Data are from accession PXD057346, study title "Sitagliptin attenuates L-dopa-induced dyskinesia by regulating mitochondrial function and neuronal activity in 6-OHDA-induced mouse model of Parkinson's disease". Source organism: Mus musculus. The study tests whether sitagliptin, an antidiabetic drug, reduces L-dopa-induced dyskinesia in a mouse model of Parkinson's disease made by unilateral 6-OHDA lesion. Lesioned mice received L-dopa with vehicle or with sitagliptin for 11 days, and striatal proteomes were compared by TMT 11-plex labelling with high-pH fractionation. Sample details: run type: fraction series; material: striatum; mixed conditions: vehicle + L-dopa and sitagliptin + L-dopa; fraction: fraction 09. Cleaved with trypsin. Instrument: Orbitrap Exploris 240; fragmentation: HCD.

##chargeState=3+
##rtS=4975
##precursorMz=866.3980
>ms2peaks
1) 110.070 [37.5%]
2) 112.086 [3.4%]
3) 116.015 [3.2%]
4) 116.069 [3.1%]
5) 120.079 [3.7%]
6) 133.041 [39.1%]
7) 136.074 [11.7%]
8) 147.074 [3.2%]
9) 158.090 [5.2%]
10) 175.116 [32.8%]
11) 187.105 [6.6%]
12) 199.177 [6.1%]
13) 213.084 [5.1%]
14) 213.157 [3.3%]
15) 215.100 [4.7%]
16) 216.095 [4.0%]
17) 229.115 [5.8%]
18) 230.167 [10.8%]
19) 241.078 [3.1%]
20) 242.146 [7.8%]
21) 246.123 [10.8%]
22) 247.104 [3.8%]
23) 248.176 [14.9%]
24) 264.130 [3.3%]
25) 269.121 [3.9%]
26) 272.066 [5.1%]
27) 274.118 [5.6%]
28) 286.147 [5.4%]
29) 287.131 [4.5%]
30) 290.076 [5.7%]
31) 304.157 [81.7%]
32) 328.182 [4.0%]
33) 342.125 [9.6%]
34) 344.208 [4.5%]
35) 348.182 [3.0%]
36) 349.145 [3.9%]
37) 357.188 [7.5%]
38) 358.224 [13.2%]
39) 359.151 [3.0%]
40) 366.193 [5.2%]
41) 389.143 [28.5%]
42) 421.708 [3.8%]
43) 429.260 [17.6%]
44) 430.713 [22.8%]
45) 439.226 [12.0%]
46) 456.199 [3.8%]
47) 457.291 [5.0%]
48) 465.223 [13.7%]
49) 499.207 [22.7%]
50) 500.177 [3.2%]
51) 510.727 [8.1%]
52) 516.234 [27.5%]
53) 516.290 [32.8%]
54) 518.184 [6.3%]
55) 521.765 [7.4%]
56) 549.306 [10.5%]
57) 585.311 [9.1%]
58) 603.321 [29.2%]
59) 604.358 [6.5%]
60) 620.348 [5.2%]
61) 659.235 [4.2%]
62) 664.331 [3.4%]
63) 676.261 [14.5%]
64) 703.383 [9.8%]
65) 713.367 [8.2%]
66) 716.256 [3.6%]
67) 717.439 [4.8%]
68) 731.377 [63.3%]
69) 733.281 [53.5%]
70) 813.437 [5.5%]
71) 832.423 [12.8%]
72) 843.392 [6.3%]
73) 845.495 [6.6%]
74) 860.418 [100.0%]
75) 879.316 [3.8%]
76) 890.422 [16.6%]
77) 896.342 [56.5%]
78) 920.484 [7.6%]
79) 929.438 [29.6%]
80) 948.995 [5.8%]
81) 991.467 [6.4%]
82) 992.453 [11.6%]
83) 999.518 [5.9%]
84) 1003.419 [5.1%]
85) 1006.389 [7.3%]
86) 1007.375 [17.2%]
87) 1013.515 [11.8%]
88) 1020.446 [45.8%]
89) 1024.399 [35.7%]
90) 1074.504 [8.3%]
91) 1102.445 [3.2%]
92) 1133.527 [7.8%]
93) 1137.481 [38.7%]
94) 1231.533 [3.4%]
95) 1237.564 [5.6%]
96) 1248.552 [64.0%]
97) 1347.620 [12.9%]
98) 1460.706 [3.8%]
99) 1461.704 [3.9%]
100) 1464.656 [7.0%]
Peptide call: (tmt)-QASSQEC(cam)IDVLLQYGC(cam)PDER
ID confidence: confident
Not ruled out: nothing close
Modified residues: a TMT 6/10/11-plex tag on the N-terminus, carbamidomethylation on C7 and carbamidomethylation on C16
Molecular formula: C105[13C]4H174N29[15N]O39S2
Theoretical neutral mass: 2596.2100 Da
Error: -14.6 ppm
Intensity explained: 76%
Organism: Mus musculus
Precursor neutral mass: 2596.172 Da
Order not shown by the fragments: P17-D18
Explained peaks:
m/z 112.086: immonium R-NH3
m/z 133.041: immonium C(cam)
m/z 136.074: immonium Y
m/z 158.090: y1-NH3+
m/z 175.116: y1+
m/z 187.105: internal-DV-CO
m/z 213.084: internal-PD
m/z 213.157: internal-VL
m/z 215.100: internal-DV
m/z 216.095: internal-SQ
m/z 229.115: internal-ID
m/z 230.167: cleaved tag
m/z 242.146: internal-LQ
m/z 246.123: internal-C(cam)I-CO
m/z 272.066: internal-EC(cam)-H2O
m/z 274.118: internal-C(cam)I
m/z 286.147: y2-H2O+
m/z 287.131: y2-NH3+
m/z 290.076: internal-EC(cam)
m/z 304.157: y2+
m/z 328.182: internal-IDV
m/z 342.125: internal-PDE
m/z 349.145: internal-QYG
m/z 358.224: b1+
m/z 389.143: internal-C(cam)ID
m/z 429.260: b2+
m/z 499.207: y4-NH3+
m/z 516.234: y4+
m/z 516.290: b3+
m/z 518.184: internal-EC(cam)ID
m/z 585.311: b4-H2O+
m/z 603.321: b4+
m/z 659.235: y5-NH3+
m/z 676.261: y5+
m/z 703.383: a5+
m/z 713.367: b5-H2O+
m/z 716.256: y6-NH3+
m/z 731.377: b5+
m/z 733.281: y6+
m/z 832.423: a6+
m/z 843.392: b6-NH3+
m/z 860.418: b6+
m/z 879.316: y7-NH3+
m/z 896.342: y7+
m/z 992.453: a7+
m/z 1003.419: b7-NH3+
m/z 1006.389: y8-H2O+
m/z 1007.375: y8-NH3+
m/z 1020.446: b7+
m/z 1024.399: y8+
m/z 1133.527: b8+
m/z 1137.481: y9+
m/z 1231.533: b9-NH3+
m/z 1248.552: b9+
m/z 1347.620: b10+
m/z 1460.706: b11+
m/z 1461.704: b11+ 13C
m/z 1464.656: y12+